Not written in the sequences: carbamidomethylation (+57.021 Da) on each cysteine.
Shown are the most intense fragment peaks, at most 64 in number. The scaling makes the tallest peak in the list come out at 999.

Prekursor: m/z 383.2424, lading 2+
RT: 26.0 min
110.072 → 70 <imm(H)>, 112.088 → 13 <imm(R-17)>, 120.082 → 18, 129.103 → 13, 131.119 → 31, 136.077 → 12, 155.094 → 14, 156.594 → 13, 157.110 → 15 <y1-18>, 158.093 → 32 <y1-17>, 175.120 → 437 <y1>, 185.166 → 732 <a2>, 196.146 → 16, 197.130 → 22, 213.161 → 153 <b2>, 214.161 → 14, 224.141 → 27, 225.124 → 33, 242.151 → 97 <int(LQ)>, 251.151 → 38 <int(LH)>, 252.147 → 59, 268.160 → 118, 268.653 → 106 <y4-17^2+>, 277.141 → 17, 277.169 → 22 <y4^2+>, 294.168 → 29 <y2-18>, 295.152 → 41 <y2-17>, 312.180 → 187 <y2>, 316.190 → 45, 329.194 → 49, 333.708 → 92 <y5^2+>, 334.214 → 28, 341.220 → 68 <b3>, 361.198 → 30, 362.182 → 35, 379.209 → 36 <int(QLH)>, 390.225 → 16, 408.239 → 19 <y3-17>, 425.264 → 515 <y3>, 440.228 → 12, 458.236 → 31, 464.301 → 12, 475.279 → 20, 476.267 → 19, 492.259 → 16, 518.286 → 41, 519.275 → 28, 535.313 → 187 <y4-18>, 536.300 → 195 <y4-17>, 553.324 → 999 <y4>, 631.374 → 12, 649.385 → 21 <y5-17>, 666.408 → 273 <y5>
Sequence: VLQLHR
Probability: 90%
Other possibilities: VLQIHR, 5%
Mods: none; Elemental formula: C34H60N12O8; Calculated monoisotopic mass: 764.4657 Da; Cleavages seen: 5 of 5; Order not shown by the fragments: none

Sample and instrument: The sample analysed here came from Homo sapiens. The experiment used HCD for fragmentation.